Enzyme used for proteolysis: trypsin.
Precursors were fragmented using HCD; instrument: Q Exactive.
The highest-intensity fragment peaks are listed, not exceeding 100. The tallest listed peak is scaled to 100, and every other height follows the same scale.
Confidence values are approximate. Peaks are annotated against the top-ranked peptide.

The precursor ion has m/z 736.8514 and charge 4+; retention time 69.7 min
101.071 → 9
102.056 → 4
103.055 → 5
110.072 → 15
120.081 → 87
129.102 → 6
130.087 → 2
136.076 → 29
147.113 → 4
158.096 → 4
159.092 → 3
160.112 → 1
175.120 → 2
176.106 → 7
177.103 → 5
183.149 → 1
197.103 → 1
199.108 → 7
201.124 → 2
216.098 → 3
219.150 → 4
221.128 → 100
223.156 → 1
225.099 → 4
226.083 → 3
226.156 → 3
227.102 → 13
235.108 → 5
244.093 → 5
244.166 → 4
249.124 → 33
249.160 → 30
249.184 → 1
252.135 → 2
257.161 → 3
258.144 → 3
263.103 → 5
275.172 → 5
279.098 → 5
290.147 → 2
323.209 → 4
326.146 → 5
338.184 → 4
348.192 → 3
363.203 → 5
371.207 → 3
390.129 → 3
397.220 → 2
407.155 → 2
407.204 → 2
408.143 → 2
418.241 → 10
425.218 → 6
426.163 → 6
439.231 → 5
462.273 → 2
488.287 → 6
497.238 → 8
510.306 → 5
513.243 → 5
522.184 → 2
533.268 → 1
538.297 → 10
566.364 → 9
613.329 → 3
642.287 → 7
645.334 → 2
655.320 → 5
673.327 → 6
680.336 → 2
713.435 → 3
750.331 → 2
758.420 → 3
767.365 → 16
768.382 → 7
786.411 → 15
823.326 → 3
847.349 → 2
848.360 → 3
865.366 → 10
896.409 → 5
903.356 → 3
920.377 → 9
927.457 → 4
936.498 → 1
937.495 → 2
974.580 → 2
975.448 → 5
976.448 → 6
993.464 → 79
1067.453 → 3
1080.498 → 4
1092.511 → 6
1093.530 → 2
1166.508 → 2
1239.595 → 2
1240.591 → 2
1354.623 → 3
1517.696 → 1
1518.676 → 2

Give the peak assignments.
147.113	y1
418.241	y3
533.268	y4
680.336	y5
767.365	y6
896.409	y7
993.464	y8
497.238	y8++
1239.595	y10
1354.623	y11
1517.696	y12
249.124	b2
348.192	b3
673.327	b6
786.411	b7
976.448	b17++
129.102	y1-H2O
130.087	y1-NH3
750.331	y6-NH3
975.448	y8-H2O
655.320	b6-H2O
1080.498	b19-H2O++
221.128	a2
645.334	a6
758.420	a7
197.103	SH-CO internal
199.108	PE-CO internal
201.124	VT internal
216.098	NE-CO internal
225.099	SH internal
226.083	NE-H2O internal
227.102	PE internal
235.108	SF internal
244.093	NE internal
252.135	PPG internal
263.103	DF internal
279.098	YD internal
326.146	TSH internal
338.184	SHL internal
390.129	EYD-H2O internal
407.155	NEY internal
408.143	EYD internal
426.163	YDF internal
439.231	TSHL internal
513.243	PPGFN internal
522.184	NEYD internal
642.287	PPGFNE internal
102.056	immonium E
110.072	immonium H
120.081	immonium F
136.076	immonium Y
1240.591	y10 isotope

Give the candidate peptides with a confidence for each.
#1 TFVTSHLPPGFNEYDFVPESFDRDK (99%)

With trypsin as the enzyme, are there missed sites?
Number missed: 1, directly after R23.

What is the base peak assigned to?
For m/z 221.128, the assignment is a2: the first 2 residues (TF), charge 1+, minus CO.